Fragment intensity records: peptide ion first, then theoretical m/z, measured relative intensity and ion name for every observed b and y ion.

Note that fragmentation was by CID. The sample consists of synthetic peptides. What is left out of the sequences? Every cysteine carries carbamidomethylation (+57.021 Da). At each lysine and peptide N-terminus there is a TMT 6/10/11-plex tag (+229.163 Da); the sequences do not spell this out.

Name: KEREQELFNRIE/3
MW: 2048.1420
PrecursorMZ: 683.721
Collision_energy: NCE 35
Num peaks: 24
261.145 9 y2
294.218 5 b1++
358.739 14 b2++
436.790 27 b3++
501.311 41 b4++
524.775 18 y8++
531.289 18 y4
565.340 27 b5++
587.428 100 b1
589.296 9 y9++
629.861 100 b6++
667.347 77 y10++
686.403 9 b7++
716.471 23 b2
731.868 5 y11++
759.938 45 b8++
791.441 55 y6
816.959 45 b9++
872.572 55 b3
895.010 73 b10++
920.484 14 y7
951.552 23 b11++
1048.542 23 y8
1177.585 18 y9

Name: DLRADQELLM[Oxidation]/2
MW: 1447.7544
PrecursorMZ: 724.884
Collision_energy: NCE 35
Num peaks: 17
279.137 2 y2
345.197 12 b1
400.727 14 b5++
521.264 2 y4
529.277 19 b7++
552.790 2 y9++
585.819 36 b8++
614.382 2 b3
642.361 100 b9++
649.323 7 y5
685.419 33 b4
800.446 26 b5
928.505 2 b6
1057.548 2 b7
1104.572 7 y9
1170.632 7 b8
1283.716 5 b9

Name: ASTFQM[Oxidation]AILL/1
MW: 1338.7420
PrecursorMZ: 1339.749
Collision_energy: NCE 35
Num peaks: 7
489.287 2 b3
636.355 5 b4
764.414 17 b5
911.449 11 b6
982.487 32 b7
1095.571 100 b8
1208.655 98 b9

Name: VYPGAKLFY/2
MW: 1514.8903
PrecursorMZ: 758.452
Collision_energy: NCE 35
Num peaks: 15
329.239 36 b1
464.279 10 y6++
492.302 47 b2
512.805 4 y7++
537.839 22 b6++
589.355 1 b3
594.381 43 b7++
646.376 5 b4
667.915 59 b8++
717.413 4 b5
799.492 6 y4
870.529 4 y5
927.550 8 y6
1024.603 100 y7
1187.755 55 b7